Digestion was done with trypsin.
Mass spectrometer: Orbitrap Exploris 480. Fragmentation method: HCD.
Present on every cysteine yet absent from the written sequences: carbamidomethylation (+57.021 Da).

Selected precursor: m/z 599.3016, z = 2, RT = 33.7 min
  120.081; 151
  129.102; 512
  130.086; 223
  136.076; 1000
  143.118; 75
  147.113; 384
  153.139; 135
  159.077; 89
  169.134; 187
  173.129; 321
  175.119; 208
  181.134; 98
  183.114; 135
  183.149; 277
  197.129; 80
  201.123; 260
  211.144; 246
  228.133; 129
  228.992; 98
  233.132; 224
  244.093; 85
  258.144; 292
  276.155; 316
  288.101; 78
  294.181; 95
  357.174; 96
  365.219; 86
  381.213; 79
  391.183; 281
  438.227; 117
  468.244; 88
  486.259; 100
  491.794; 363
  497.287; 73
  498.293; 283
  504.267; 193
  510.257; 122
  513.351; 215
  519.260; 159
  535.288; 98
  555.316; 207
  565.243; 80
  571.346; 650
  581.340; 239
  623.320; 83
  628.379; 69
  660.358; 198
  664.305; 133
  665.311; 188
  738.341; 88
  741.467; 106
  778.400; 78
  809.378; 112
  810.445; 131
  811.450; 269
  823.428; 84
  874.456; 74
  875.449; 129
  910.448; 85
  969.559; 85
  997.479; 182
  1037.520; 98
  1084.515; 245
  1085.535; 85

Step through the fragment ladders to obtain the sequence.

The precursor is at m/z 599.3016, its charge is 2+, and its neutral mass is 1196.589 Da.

y series, C-terminal end first, starting from the mass of water plus a proton (19.018):
y1 147.113: +128.095 = K
y2 276.155: +129.042 = E
y3 391.183: +115.028 = a mass that would fit D
y4 504.267: +113.084 = L/I
y(n) 660.358: +156.091 = a mass that would fit R, or G + V
y(n) 823.428: +163.070 = Y
y(n) 910.448: +87.020 = S
y(n) 997.479: +87.031 = S
y(n) 1084.515: +87.036 = S
Difference between MH+ and the last y ion: 113.08 = L/I

What the steps support is LSSSY{156.091}L{115.028}EK; they leave the rest open. Any L could be I.

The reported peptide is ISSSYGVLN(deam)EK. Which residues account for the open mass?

- GV: calculated 156.090, observed 156.091
- N(deam): calculated 115.027, observed 115.028
The peptide's calculated mass is 1196.592 Da.

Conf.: 0.99
What each peak is:
* 147.113 = y1
* 276.155 = y2
* 391.183 = y3
* 504.267 = y4
* 660.358 = y6
* 823.428 = y7
* 910.448 = y8
* 997.479 = y9
* 1084.515 = y10
* 201.123 = b2
* 129.102 = y1-H2O
* 130.086 = y1-NH3
* 258.144 = y2-H2O
* 486.259 = y4-H2O
* 183.114 = b2-H2O
* 357.174 = b4-H2O
* 173.129 = a2
* 136.076 = imm Y